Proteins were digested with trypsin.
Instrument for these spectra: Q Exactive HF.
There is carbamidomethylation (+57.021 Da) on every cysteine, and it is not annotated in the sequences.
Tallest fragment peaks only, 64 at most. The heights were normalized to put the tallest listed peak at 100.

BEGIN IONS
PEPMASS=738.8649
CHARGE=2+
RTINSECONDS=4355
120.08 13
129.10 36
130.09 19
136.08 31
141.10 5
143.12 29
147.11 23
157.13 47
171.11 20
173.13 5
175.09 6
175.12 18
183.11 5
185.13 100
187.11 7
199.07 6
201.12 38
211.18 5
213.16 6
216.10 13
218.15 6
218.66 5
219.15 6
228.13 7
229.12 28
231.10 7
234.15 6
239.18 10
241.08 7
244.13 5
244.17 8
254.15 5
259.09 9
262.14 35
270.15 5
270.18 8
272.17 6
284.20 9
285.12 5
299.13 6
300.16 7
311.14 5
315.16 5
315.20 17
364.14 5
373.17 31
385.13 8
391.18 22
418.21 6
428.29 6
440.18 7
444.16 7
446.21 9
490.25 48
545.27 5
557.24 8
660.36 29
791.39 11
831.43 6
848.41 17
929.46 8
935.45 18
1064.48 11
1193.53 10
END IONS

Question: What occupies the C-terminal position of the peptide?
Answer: The residue is lysine (K).

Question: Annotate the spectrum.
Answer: 147.11 y1, 262.14 y2, 391.18 y3, 490.25 y4, 660.36 y6, 791.39 y7, 848.41 y8, 935.45 y9, 1064.48 y10, 1193.53 y11, 185.13 b2, 284.20 b3, 129.10 y1-18, 130.09 y1-17, 244.13 y2-18, 373.17 y3-18, 157.13 a2, 143.12 internal-AV-28, 171.11 internal-AV, 201.12 internal-VE-28, 213.16 internal-IV, 229.12 internal-VE, 231.10 internal-EE-28, 241.08 internal-EE-18, 259.09 internal-EE, 270.18 internal-GIV, 300.16 internal-AVE

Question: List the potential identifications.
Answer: {"LAVEESGMGIVEDK": "high"}

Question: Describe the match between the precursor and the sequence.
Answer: That is an error of -1.7 ppm, since the calculated m/z is 738.8662.

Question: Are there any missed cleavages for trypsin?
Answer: None.

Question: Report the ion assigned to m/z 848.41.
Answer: The peak at m/z 848.41 is assigned to y8, which represents the last 8 residues (GMGIVEDK), charge 1+.

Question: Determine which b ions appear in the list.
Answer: b2 and b3.